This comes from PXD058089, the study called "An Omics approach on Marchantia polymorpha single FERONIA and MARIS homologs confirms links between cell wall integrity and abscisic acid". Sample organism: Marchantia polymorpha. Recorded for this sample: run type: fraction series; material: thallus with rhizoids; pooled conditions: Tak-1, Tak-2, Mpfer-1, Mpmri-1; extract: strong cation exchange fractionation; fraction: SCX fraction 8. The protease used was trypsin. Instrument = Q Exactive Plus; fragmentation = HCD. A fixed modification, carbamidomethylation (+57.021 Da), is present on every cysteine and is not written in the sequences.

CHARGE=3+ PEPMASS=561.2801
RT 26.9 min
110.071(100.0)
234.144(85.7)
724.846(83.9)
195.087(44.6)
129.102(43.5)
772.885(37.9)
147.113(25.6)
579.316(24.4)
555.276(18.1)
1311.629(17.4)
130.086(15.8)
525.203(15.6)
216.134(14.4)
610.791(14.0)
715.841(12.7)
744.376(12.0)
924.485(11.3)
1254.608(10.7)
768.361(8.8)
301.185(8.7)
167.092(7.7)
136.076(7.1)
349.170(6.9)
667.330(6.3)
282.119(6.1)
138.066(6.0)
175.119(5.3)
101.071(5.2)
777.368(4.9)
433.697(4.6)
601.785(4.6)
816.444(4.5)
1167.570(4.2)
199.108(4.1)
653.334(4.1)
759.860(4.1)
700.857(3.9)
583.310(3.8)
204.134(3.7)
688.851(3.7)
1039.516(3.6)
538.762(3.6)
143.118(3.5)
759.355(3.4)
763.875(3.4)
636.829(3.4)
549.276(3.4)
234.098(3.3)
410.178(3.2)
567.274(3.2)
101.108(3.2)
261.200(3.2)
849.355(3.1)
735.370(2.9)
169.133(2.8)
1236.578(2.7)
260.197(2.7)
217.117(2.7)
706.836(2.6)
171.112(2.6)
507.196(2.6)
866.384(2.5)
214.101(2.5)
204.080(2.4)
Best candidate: HGSQDGGARPLGSLDSK
Confidence in the match: 0.99
Modifications: none | Molecular formula: C68H112N24O26 | Monoisotopic mass: 1680.8180 Da | Precursor error: +0.3 ppm | Bonds covered: 12 of 16 | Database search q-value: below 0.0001 | Measured neutral mass: 1680.818 Da
Identified fragments: 101.071: immonium Q | 101.108: immonium K | 110.071: immonium H | 129.102: y1-H2O | 130.086: y1-NH3 | 143.118: internal LG-CO | 147.113: y1 | 167.092: a2 | 171.112: internal LG | 195.087: b2 | 216.134: y2-H2O | 217.117: y2-NH3 | 234.144: y2 | 282.119: b3 | 349.170: y3 | 410.178: b4 | 433.697: b9²⁺ | 507.196: b5-H2O | 525.203: b5 | 538.762: b11²⁺ | 555.276: prec-H2O³⁺ | 567.274: b12²⁺ | 579.316: y12²⁺ | 583.310: internal PLGSLD | 601.785: b13-H2O²⁺ | 610.791: b13²⁺ | 636.829: y13²⁺ | 667.330: b14²⁺ | 700.857: y14²⁺ | 715.841: b15-H2O²⁺ | 724.846: b15²⁺ | 735.370: y15-H2O²⁺ | 744.376: y15²⁺ | 759.355: b16-H2O²⁺ | 759.860: b16-H2O²⁺ M+1 | 763.875: y16-H2O²⁺ | 768.361: b16²⁺ | 772.885: y16²⁺ | 816.444: y8 | 849.355: b9-NH3 | 866.384: b9